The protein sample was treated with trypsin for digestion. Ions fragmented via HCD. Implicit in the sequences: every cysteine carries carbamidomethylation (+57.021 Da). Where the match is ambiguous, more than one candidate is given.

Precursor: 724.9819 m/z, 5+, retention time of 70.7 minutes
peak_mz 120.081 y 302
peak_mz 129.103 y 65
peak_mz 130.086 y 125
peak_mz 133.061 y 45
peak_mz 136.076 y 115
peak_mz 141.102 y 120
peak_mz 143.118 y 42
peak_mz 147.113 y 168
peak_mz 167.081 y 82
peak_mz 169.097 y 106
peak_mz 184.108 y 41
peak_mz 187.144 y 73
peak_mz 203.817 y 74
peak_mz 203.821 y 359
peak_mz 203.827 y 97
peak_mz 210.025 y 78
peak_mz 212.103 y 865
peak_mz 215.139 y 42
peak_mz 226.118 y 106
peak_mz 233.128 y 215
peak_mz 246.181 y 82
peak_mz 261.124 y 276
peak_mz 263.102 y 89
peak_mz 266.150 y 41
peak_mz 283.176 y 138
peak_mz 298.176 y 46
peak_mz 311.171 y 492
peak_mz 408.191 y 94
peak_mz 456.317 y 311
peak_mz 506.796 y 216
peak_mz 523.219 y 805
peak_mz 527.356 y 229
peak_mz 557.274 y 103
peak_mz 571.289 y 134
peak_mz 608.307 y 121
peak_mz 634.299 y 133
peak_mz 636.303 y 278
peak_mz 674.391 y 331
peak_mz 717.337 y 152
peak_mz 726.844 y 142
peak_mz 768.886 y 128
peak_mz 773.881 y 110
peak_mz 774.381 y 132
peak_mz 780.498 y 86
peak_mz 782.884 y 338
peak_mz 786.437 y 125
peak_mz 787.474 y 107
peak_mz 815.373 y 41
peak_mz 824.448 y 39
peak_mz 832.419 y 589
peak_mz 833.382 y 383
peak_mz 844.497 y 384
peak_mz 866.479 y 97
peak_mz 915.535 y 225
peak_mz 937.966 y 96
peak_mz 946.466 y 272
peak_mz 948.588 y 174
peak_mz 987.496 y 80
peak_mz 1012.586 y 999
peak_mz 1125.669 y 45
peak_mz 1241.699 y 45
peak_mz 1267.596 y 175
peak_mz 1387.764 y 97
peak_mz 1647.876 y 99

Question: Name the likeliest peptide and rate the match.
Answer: RQGPPHINHDDPSLVPNVPYFDLPAGLM(+15.99)APLVK - very strong

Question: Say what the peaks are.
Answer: 120.08 (Imm-F), 129.10 (y1-H2O), 130.09 (y1-NH3), 136.08 (Imm-Y), 141.10 (PA-CO internal), 147.11 (y1), 169.10 (PA internal), 184.11 (PN-CO internal), 212.10 (PN internal), 226.12 (PAG internal), 233.13 (PY-CO internal), 246.18 (y2), 261.12 (PY internal), 263.10 (FD internal), 298.18 (PSL internal), 311.17 (VPN internal), 408.19 (PYF internal), 456.32 (y4), 506.80 (y10²⁺), 523.22 (PYFD internal), 527.36 (y5), 557.27 (PAGLM(+15.99)A internal), 571.29 (PNVPY internal), 634.30 (b11²⁺), 636.30 (PYFDL internal), 674.39 (y6), 717.34 (b13-H2O²⁺), 773.88 (b14-H2O²⁺), 774.38 (b14-H2O²⁺ 13C), 780.50 (y8-CH4SO), 782.88 (b14²⁺), 786.44 (b7), 787.47 (y7), 824.45 (y15²⁺), 832.42 (b15²⁺), 844.50 (y8), 915.54 (y9), 937.97 (b17²⁺), 948.59 (y10-CH4SO), 987.50 (b18²⁺), 1012.59 (y10), 1125.67 (y11), 1267.60 (b11), 1387.76 (y13), 1647.88 (y15)

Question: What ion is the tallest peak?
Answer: m/z 1012.586: y10, the last 10 residues (PAGLMAPLVK), charge 1+.